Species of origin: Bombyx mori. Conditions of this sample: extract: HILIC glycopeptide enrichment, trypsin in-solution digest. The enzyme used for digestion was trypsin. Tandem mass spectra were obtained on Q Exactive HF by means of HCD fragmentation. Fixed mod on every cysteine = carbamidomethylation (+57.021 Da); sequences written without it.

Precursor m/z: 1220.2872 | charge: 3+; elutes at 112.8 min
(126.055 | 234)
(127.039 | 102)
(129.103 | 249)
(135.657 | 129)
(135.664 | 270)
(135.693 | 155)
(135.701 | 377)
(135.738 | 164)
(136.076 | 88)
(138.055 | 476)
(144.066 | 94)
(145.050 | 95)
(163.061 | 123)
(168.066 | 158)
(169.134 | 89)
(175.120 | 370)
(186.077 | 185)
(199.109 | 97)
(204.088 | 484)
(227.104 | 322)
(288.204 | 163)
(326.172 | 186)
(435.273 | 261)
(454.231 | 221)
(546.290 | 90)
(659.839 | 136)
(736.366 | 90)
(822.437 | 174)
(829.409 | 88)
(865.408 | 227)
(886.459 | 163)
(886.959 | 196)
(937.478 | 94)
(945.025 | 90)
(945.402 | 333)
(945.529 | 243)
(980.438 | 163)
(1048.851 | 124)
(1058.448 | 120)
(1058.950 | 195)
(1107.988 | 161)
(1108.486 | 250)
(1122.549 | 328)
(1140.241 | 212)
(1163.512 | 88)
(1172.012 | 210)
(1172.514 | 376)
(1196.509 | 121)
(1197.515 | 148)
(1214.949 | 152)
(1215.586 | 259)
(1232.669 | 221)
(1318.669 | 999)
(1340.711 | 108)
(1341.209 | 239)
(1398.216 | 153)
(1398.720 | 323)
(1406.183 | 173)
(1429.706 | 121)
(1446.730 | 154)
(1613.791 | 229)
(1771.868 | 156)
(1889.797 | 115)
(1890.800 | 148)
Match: LEVSAPPRPPPPSAAAPPRPPPPADTDDEGEDIFR (confidence 60%)
Neutral mass: 3657.840 Da
Assigned peaks:
* 175.120 = y1
* 435.273 = y3
* 736.366 = y6
* 865.408 = y7
* 945.025 = b19²⁺
* 980.438 = y8
* 1196.509 = y10
* 1197.515 = y10 M+1